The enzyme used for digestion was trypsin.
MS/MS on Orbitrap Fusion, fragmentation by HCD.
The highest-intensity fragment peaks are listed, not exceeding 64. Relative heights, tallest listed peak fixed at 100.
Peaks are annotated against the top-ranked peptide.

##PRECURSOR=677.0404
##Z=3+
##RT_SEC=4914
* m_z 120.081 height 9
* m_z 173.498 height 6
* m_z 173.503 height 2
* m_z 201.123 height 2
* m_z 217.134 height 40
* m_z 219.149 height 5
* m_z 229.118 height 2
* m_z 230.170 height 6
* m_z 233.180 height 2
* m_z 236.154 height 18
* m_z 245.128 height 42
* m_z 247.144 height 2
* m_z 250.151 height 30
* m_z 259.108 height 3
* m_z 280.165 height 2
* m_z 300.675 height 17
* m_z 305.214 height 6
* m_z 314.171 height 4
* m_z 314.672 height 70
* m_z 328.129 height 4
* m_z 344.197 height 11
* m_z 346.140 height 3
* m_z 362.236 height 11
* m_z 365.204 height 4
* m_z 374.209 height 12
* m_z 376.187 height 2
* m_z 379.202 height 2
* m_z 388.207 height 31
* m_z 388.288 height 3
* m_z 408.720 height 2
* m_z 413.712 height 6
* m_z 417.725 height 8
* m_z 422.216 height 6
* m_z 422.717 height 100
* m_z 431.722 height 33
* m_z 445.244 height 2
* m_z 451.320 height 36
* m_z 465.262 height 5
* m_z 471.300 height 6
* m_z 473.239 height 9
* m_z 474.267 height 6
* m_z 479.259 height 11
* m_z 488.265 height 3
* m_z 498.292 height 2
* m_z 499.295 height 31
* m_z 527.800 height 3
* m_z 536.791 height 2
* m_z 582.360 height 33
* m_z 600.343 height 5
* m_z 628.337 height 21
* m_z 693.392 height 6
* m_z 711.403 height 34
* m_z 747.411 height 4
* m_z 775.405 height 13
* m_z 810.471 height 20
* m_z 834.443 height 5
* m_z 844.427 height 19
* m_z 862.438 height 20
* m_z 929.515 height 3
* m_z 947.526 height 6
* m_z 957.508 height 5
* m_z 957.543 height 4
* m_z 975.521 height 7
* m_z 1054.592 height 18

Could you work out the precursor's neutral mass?
A neutral mass of 2028.099 Da follows from (m/z − 1.00728) × 3.

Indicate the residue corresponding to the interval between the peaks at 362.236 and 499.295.
The gap amounts to 137.059; the matching residue is histidine (H) at residue mass 137.059.

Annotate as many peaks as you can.
451.320: y1, 582.360: y2, 711.403: y3, 810.471: y4, 957.543: y5, 1054.592: y6, 527.800: y6^2, 834.443: y11^2, 362.236: b1, 499.295: b2, 250.151: b2^2, 628.337: b3, 314.672: b3^2, 775.405: b4, 388.207: b4^2, 862.438: b5, 431.722: b5^2, 975.521: b6, 488.265: b6^2, 536.791: b7^2, 693.392: y3-18, 379.202: b4-18^2, 844.427: b5-18, 422.717: b5-18^2, 957.508: b6-18, 479.259: b6-18^2, 471.300: a2, 600.343: a3, 747.411: a4, 947.526: a6, 201.123: internal-SI, 217.134: internal-PF-28, 219.149: internal-FV-28, 229.118: internal-VE, 245.128: internal-PF, 247.144: internal-FV, 344.197: internal-PFV, 376.187: internal-FVE, 445.244: internal-FSIP, 473.239: internal-PFVE, 120.081: immonium F, 305.214: tag ion

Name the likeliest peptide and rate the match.
(+304.21)-GHEFSIPFVEMK(+304.21) (very high, 99%)

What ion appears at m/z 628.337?
It is b3 at m/z 628.337: the first 3 residues (GHE), charge 1+.

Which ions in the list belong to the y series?
y1, y2, y3, y4, y5, y6 and y11.

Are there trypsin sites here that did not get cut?
No site was missed.

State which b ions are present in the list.
b1, b2, b3, b4, b5, b6 and b7.